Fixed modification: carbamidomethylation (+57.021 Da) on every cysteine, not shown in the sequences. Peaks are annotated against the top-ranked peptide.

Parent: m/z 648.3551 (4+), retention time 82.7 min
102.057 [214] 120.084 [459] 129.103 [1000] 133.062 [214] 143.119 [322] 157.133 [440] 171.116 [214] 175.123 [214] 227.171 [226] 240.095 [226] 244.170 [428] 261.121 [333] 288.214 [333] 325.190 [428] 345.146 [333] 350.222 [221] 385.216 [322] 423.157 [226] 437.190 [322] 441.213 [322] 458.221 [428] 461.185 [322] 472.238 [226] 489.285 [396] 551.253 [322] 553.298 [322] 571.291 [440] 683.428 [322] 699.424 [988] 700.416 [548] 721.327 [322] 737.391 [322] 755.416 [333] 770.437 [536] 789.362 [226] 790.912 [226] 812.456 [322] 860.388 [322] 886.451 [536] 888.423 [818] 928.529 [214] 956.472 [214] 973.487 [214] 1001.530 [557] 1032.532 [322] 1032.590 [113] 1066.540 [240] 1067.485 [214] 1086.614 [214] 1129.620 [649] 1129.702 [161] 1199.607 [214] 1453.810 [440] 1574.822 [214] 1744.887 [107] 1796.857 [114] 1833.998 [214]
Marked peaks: 489.285 (y5), 699.424 (y7 +PI), 770.437 (y8 +A), 1032.590 (y10 +YV), 1129.620 (y11 +P), 1453.810 (y14 +PNL), 345.146 (b3 +QSE), 458.221 (b4 +I), 385.216 (y4-NH3), 1001.530 (y19-H2O^2), 553.298 (b5-H2O), 325.190 (int. QPV)
Call: QSEILQPVQNPNLPYVAPISGGLR
How sure: strong
Other candidates: n/a
Modified residues: none | Formula: C116H188N32O35 | Mass error: -0.1 ppm | Explained intensity: 28% | Bonds covered: 8 of 23 | Measured neutral mass: 2589.391 Da | Stretches of unproven order: Q1-E3, L5-N10, P11-L13, Y15-V16, P18-I19, S20-R24

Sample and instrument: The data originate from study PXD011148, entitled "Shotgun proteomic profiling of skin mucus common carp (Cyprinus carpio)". organism=Cyprinus carpio. Sample details: material: skin mucus; treatment: non-exposed control; group: non-exposed control. The proteins underwent trypsin digestion. What were the spectra measured on? TripleTOF 5600.